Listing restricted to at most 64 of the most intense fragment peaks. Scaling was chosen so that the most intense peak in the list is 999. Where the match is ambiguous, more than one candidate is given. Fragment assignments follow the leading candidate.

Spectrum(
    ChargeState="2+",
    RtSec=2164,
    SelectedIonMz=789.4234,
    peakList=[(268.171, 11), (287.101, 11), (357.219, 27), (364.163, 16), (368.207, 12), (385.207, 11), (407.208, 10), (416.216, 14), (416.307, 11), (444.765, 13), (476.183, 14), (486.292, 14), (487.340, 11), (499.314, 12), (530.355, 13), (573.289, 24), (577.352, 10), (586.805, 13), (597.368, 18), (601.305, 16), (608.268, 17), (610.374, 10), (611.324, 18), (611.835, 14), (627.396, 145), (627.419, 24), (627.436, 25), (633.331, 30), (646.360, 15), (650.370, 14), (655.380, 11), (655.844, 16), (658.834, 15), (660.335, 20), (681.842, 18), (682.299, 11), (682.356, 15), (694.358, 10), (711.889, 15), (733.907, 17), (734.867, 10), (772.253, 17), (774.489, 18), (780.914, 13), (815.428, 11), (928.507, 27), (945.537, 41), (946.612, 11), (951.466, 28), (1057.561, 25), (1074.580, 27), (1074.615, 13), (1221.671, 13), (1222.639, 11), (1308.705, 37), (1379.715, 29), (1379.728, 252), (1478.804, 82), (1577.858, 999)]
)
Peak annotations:
| m/z | ion |
|---|---|
| 416.307 | y3 +RIK |
| 530.355 | y4 +N |
| 627.396 | y5 +P |
| 444.765 | y7^2+ +NF |
| 945.537 | y8 +G |
| 1074.580 | y9 +E |
| 1221.671 | y10 +F |
| 611.324 | y10^2+ |
| 1308.705 | y11 +S |
| 1379.715 | y12 +A |
| 1478.804 | y13 +V |
| 357.219 | b4 |
| 633.331 | b6 +FE |
| 951.466 | b9 +GNF |
| 610.374 | y5-17 |
| 928.507 | y8-17 |
| 1057.561 | y9-17 |
| 681.842 | y12-17^2+ |
| 780.914 | precursor-17^2+ |
| 1577.858 | precursor |
| 368.207 | internal PNR |
Match: VVASFEGNFPNRIK (0.90)
Formula: C72H112N20O20 | Theoretical neutral mass: 1576.8362 Da | Bonds covered: 10 of 13 | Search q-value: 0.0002 | Residues the ladder does not order: N8-F9, R12-K14

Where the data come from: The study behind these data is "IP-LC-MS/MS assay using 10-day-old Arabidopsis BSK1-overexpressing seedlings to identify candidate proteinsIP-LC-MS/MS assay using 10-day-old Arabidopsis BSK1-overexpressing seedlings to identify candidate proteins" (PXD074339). Organism(s): Arabidopsis thaliana. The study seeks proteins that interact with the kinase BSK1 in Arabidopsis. Sample conditions: material: seedlings; time: 10 days; extract: anti-GFP immunoprecipitation. The digest was prepared with trypsin. Precursors were fragmented using CID; instrument: timsTOF Pro.